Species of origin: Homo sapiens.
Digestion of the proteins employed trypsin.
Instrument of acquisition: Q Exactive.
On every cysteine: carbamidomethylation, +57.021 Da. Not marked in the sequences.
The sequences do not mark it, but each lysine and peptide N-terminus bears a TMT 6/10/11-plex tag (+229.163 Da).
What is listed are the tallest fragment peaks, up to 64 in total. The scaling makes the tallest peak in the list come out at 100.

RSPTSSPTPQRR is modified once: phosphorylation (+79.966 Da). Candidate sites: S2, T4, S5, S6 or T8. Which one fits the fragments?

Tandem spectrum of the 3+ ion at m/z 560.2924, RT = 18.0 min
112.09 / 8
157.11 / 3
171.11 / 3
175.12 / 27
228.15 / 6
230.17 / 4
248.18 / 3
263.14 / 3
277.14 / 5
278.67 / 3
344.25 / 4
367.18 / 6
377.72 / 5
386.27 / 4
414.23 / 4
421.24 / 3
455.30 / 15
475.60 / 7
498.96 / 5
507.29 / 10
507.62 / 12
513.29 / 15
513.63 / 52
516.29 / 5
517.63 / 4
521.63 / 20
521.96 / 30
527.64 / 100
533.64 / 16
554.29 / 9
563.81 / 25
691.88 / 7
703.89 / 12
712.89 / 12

S2 is the modified position, so the peptide reads RS[+79.9663]PTSSPTPQRR. What is seen for b2²⁺ at 277.14 and y10²⁺ at 563.81 fits S2 and does not fit T4. Putting the modification on S2 matches b2²⁺ at 277.14 and y10²⁺ at 563.81; putting it on S5 does not. Placement on S2 fits b2²⁺ at 277.14, y7²⁺ at 421.24 and y10²⁺ at 563.81; placement on S6 does not.

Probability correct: 0.98
Identified fragments: imm R-NH3 at 112.09, y1-H2O at 157.11, y1 at 175.12, b2-H3PO4²⁺ at 228.15, tag ion at 230.17, b2²⁺ at 277.14, y4²⁺ at 278.67, b4-H2O²⁺ at 367.18, y6²⁺ at 377.72, b1 at 386.27, b6-H3PO4²⁺ at 414.23, y7²⁺ at 421.24, b2-H3PO4 at 455.30, precursor-H3PO4³⁺ at 527.64, precursor-H2O³⁺ at 554.29, y10²⁺ at 563.81, b11-H3PO4²⁺ at 703.89